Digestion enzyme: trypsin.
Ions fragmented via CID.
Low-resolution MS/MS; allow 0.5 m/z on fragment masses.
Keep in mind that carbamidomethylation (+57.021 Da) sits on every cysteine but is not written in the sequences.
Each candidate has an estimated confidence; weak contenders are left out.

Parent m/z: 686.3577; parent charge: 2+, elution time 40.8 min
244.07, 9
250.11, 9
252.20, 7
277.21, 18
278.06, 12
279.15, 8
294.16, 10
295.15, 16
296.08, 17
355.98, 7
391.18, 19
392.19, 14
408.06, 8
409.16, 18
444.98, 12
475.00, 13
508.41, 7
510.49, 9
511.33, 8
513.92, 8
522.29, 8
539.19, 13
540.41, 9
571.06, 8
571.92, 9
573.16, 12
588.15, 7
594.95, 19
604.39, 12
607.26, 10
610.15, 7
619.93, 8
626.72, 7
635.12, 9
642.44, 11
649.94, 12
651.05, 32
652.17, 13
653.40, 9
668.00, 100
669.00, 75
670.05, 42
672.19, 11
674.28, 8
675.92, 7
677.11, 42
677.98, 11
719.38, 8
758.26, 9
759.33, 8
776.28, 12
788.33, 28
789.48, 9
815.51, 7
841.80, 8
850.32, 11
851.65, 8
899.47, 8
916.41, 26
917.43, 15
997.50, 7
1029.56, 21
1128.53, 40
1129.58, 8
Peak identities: y2 +PK at 244.07, y4 +FM at 522.29, y6 +HE at 788.33, y7 +Q at 916.41, y8 +I at 1029.56, y9++ +L at 571.92, y10++ +A at 607.26, y11++ +S at 651.05, b8 at 850.32, b9 +F at 997.50, b10 +M at 1128.53, parent-H2O++ at 677.11, y6 13C at 789.48, y7 13C at 917.43, b10 13C at 1129.58
Peptide candidates:
  ASALIQHEFMPK, near certain
PTMs: none
Elemental formula: C62H98N16O17S
Calculated mass: 1370.7017 Da
Explained intensity: 28%
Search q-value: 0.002